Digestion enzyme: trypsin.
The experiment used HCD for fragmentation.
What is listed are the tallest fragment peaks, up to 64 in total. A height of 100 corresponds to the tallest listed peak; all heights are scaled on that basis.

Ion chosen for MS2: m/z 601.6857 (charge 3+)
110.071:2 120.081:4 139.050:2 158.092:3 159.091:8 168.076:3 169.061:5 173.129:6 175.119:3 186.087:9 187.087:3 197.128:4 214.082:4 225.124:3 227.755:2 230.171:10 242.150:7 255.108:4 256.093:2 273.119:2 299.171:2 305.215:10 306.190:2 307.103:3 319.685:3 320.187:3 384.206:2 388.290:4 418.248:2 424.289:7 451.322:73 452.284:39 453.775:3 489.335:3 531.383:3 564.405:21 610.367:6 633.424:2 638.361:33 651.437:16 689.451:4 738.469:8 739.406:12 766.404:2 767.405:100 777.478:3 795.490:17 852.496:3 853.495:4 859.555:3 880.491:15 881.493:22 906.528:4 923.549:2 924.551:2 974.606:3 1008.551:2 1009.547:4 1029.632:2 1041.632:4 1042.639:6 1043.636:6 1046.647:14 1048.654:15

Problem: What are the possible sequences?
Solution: (tmtpro)-FWEIQGSSLK(tmtpro)
Estimated probability: 90%
Alternatives: -

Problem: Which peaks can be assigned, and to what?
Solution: {"120.081": "immonium F", "158.092": "int QG-CO", "159.091": "immonium W", "186.087": "int QG", "242.150": "int IQ", "255.108": "int QGS-H2O", "273.119": "int QGS", "299.171": "int IQG", "305.215": "cleaved tag", "424.289": "a1+", "451.322": "y1+", "452.284": "b1+", "564.405": "y2+", "610.367": "a2+", "633.424": "y3-H2O+", "638.361": "b2+", "651.437": "y3+", "738.469": "y4+", "739.406": "a3+", "767.405": "b3+", "777.478": "y5-H2O+", "795.490": "y5+", "852.496": "a4+", "880.491": "b4+", "906.528": "y6-NH3+", "923.549": "y6+", "924.551": "y6+ isotope", "1008.551": "b5+"}

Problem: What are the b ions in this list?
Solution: b1, b2, b3, b4 and b5.

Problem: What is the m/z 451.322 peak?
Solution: The annotation at m/z 451.322 is y1+, which stands for the last residue (K), charge 1+.